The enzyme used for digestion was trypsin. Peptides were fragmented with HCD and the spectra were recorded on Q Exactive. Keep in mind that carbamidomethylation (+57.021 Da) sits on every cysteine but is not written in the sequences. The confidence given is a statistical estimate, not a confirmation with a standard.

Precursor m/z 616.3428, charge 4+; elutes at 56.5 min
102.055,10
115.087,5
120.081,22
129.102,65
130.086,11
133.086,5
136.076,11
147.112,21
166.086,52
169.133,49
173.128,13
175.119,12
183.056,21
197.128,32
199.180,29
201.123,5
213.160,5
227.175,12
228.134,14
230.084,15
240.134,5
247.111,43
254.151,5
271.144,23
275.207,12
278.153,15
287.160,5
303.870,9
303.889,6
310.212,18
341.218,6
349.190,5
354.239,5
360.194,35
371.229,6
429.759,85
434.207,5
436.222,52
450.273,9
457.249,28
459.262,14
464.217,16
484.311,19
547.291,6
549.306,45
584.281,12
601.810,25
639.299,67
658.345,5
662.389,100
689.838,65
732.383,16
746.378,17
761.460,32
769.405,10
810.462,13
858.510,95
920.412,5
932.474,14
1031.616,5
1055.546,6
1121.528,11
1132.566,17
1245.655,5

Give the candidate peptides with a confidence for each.
- VM(ox)LVNSM(ox)NTVKELLPVLISAMK (prob. 0.99)

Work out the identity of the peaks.
ion	m/z
Imm-E	102.055
y1-H2O	129.102
y1-NH3	130.086
y1	147.112
internal-PV-CO	169.133
internal-TV-CO	173.128
internal-PV	197.128
internal-LL-CO	199.180
internal-TV	201.123
internal-LV	213.160
internal-LL	227.175
b2	247.111
y2	278.153
internal-LPV	310.212
y3	349.190
b3	360.194
internal-KEL	371.229
y8++	429.759
y4	436.222
b4	459.262
internal-KELL	484.311
y5	549.306
y6	662.389
b12++	689.838
b13++	746.378
y7	761.460
y8	858.510
b10	1121.528

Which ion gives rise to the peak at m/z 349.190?
At m/z 349.190: y3, corresponding to the last 3 residues (AMK), charge 1+.

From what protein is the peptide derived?
Vinculin (VCL, P18206), residues 189 to 210.